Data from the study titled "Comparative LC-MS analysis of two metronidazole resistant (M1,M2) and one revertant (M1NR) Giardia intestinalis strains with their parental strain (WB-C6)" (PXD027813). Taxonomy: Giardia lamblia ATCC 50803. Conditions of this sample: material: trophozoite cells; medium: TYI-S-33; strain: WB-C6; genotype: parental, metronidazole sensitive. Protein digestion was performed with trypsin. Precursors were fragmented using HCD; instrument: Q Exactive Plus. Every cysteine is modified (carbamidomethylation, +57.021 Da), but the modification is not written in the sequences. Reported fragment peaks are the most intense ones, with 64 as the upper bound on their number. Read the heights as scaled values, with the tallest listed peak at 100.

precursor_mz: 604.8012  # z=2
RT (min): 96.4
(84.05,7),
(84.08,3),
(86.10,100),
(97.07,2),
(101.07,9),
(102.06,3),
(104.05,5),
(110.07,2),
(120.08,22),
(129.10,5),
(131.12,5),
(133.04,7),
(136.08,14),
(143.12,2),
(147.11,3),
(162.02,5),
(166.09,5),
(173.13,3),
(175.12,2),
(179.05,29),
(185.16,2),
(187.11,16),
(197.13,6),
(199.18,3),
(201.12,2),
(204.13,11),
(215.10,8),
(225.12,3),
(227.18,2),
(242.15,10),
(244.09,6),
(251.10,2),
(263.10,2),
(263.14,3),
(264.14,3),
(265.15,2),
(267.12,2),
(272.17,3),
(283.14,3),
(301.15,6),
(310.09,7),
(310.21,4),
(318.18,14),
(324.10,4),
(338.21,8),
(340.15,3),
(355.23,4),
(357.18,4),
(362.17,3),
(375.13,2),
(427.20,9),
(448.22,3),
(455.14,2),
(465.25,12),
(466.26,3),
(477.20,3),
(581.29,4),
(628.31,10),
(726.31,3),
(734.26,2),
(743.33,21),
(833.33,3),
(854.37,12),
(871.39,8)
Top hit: (-17.03)-QLLQDYFNGK (firm)
Modified residues: cyclisation to pyroglutamate on the N-terminus; Chemical formula: C56H81N13O17; Calculated monoisotopic mass: 1207.5873 Da; Precursor mass error: +0.4 ppm; Intensity explained: 71%; Bond coverage: 8 of 9; Measured neutral mass: 1207.588 Da; Residues the ladder does not order: Q1-L2
Annotation: 147.11 -> y1 +K, 204.13 -> y2 +G, 318.18 -> y3 +N, 465.25 -> y4 +F, 628.31 -> y5 +Y, 743.33 -> y6 +D, 871.39 -> y7 +Q, 225.12 -> b2 +(-17.03)-QL, 338.21 -> b3 +L, 581.29 -> b5 +QD, 129.10 -> y1-H2O, 187.11 -> y2-NH3, 301.15 -> y3-NH3, 448.22 -> y4-NH3, 726.31 -> y6-NH3, 854.37 -> y7-NH3, 427.20 -> y7-H2O^2+, 84.05 -> a1, 197.13 -> a2, 310.21 -> a3, 199.18 -> internal LL-CO, 227.18 -> internal LL, 242.15 -> internal LQ, 244.09 -> internal QD, 355.23 -> internal LLQ, 357.18 -> internal LQD, 84.08 -> K-NH3 immonium, 86.10 -> L/I immonium, 101.07 -> Q immonium, 120.08 -> F immonium, 136.08 -> Y immonium